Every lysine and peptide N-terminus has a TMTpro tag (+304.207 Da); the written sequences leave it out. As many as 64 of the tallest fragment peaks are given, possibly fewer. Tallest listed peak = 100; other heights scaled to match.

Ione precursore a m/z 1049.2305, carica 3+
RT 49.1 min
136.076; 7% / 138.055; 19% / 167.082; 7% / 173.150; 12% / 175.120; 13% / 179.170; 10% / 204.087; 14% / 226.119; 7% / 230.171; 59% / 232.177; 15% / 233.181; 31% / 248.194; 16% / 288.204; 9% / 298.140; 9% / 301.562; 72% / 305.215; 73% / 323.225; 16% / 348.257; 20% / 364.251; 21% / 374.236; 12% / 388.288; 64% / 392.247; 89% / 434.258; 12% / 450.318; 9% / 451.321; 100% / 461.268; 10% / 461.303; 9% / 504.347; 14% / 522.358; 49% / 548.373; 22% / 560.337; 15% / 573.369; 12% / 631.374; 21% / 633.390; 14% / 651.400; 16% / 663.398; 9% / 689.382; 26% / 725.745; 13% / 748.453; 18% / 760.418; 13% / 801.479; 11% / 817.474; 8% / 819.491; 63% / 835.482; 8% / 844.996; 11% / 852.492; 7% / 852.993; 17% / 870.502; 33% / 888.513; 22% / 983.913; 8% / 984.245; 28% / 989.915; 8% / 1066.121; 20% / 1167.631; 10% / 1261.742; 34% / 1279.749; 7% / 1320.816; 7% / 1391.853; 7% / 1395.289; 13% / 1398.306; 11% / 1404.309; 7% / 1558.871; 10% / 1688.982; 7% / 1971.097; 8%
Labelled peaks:
mz,ion
451.321,y1 +K
522.358,y2 +A
651.400,y3 +E
819.491,y5 +PA
392.247,b1 +S
560.337,b3 +PA
689.382,b4 +E
760.418,b5 +A
504.347,y2-H2O
633.390,y3-H2O
801.479,y5-H2O
888.513,y6-H3PO4
1320.816,y7-H3PO4
1391.853,y8-H3PO4
1688.982,y11-H3PO4
844.996,y11-H3PO4(2+)
1261.742,b7-H3PO4
631.374,b7-H3PO4(2+)
1558.871,b10-H3PO4
364.251,a1
461.303,a2
298.140,int(PAE)
305.215,intact tag
Candidates:
* SPAEAKS(+79.97)PAEAKS(+79.97)PAEAK (confidence 0.99)
Mods: phosphorylation on S7 and phosphorylation on S13; Calculated mass: 3144.6615 Da; Precursor error: +2.6 ppm; Backbone bonds with an ion: 8 of 17; Source protein: Neurofilament heavy polypeptide (Nefh, P19246); Organism: Mus musculus; Measured neutral mass: 3144.670 Da; Stretches of unproven order: P2-A3, K6-S13, P14-A15

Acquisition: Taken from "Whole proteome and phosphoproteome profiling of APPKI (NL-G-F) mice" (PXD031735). The sample originates from Mus musculus. The sample: material: brain. Digested with trypsin. MS/MS on Q Exactive HF, fragmentation by HCD.